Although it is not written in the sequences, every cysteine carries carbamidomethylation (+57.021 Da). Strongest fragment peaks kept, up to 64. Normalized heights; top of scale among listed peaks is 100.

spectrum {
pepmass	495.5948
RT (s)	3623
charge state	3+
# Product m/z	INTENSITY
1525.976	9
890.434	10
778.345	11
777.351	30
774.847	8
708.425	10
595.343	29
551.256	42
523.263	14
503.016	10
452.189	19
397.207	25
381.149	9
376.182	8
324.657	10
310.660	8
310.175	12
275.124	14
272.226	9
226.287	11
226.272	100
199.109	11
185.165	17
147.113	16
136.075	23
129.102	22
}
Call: AGAHDVPEIVVSYK
ID confidence: 0.99
Modifications: none
Theoretical neutral mass: 1483.7671 Da
Bonds covered: 8 of 13
What each peak is:
ion	m/z
b6	551.256
b8	777.351
y5	595.343
y3	397.207
immonium Y	136.075
y1-18	129.102
b5	452.189
y1	147.113
a6	523.263
y2	310.175
y3^2	199.109
y6	708.425
b7^2	324.657
b9	890.434
int(GAHD)	381.149

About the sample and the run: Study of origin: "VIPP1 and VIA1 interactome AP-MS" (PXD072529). Species in the dataset: Synechocystis sp. PCC 6803 and Chlamydomonas reinhardtii. The sample: extract: co-immunoprecipitation eluate, in-gel trypsin digest. The protease used was trypsin. Fragmentation technique: HCD.